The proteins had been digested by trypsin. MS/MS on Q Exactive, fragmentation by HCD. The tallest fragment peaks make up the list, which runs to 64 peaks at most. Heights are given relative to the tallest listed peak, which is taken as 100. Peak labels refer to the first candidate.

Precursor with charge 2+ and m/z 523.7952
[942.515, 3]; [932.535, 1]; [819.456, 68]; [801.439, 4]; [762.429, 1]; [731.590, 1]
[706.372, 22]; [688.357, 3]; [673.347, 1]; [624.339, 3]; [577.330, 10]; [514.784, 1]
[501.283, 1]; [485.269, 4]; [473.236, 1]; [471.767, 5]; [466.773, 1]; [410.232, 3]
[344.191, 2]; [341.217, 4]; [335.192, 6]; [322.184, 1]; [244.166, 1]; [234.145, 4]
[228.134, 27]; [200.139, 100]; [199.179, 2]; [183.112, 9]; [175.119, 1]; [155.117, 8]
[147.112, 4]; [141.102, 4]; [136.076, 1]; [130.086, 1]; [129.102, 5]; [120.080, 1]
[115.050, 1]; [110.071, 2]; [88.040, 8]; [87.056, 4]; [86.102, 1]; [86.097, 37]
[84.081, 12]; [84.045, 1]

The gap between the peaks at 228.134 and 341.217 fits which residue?
Gap of 113.083 observed, consistent with residue mass 113.084 for leucine or isoleucine (L/I).

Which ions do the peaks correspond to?
147.112 y1 +K, 234.145 y2 +S, 335.192 y3 +T, 577.330 y4 +K(+114.04), 706.372 y5 +E, 819.456 y6 +L, 410.232 y6++, 932.535 y7 +I, 466.773 y7++, 228.134 b2 +NI, 341.217 b3 +L, 129.102 y1-H2O, 130.086 y1-NH3, 688.357 y5-H2O, 801.439 y6-H2O, 87.056 a1, 200.139 a2, 344.191 int K(+114.04)T, 473.236 int EK(+114.04)T, 485.269 int LEK(+114.04), 84.045 immonium E-H2O, 84.081 immonium K-NH3, 86.097 immonium L/I

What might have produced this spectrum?
NILEK(+114.04)TSK
Reliability: 99%

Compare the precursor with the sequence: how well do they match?
The calculated value is m/z 523.7957, and the resulting error is -0.9 ppm.